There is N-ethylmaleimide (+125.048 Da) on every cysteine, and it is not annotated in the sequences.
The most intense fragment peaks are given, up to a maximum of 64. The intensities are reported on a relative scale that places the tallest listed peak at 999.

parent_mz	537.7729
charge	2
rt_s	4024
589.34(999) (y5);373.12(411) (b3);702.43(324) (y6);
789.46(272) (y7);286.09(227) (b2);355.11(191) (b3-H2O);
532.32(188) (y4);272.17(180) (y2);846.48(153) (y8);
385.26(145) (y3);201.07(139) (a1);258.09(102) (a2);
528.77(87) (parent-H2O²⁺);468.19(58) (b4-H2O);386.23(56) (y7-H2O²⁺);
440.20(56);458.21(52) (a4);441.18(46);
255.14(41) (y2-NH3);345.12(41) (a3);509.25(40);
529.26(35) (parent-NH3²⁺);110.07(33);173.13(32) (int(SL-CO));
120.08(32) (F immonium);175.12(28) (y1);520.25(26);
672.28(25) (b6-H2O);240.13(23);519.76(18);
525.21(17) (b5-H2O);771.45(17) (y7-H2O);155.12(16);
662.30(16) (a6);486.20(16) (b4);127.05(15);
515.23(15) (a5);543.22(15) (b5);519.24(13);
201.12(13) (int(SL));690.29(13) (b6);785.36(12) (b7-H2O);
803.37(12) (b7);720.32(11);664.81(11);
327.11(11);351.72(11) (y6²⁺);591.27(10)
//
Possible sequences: {"CGSLGFLPR": "confident, 99%"}
Calculated mass: 1073.5328 Da; Precursor error: -1.4 ppm; Bonds covered: 8 of 8; Precursor neutral mass: 1073.531 Da; Order not shown by the fragments: none

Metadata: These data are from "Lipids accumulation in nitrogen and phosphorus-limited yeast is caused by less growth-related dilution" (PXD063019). Species in the dataset: Yarrowia lipolytica and Rhodotorula toruloides. Recorded for this sample: strain: IFO0880; material: cells; method: label-free data-dependent acquisition, Orbitrap Fusion Lumos. Proteolysis was carried out with trypsin. Method used for fragmentation: HCD.